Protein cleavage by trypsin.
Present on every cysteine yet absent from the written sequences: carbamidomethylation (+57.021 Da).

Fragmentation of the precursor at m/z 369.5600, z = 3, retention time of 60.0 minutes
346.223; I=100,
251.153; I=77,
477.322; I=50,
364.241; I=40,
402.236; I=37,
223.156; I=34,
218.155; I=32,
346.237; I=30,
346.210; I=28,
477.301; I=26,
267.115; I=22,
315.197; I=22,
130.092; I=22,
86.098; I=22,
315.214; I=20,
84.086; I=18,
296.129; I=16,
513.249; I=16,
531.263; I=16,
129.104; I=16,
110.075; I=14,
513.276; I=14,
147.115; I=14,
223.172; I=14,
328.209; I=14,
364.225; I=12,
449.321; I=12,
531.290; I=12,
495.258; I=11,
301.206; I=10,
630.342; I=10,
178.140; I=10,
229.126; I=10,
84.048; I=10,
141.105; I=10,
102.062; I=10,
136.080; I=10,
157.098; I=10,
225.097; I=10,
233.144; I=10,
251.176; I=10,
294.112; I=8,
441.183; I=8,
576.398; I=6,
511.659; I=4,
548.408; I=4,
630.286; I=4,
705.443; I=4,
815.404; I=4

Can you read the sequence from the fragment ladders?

Precursor m/z = 369.5600, charge = 3+, neutral mass = 1105.658 Da.

y series (read from the C-terminus; start 19.018, water plus a proton):
y1 147.115: +128.097 = K
y2 218.155: +71.040 = A
y3 315.197: +97.042 = P
y4 402.236: +87.039 = S
y5 531.290: +129.054 = E
y6 630.342: +99.052 = V
What remains between the final y ion and the whole peptide (MH+)? 476.32 = residues left unassigned

b ions in order from the N-terminus, measured from a proton (1.007):
b2 251.153: +250.146 = a gap that could be H + L/I
b3 364.241: +113.088 = L/I
b4 477.322: +113.081 = L/I
b5 576.398: +99.076 = V
b6 705.443: +129.045 = E

Putting the steps together: <250.146>LLVESPAK. This is not a full sequence. L is written for L/I.

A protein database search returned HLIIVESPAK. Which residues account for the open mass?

250.146 Da is HL, whose residues add up to 250.143.
Its calculated mass is 1105.650 Da, and the precursor gives 1105.658.

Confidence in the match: 99%
Ion assignments: 346.223: b3-H2O; 251.153: b2; 477.322: b4; 364.241: b3; 402.236: y4; 223.156: a2; 218.155: y2; 315.197: y3; 86.098: immonium L/I; 129.104: y1-H2O; 110.075: immonium H; 513.276: y5-H2O; 147.115: y1; 531.290: y5; 630.342: y6; 233.144: b2-H2O; 576.398: b5; 705.443: b6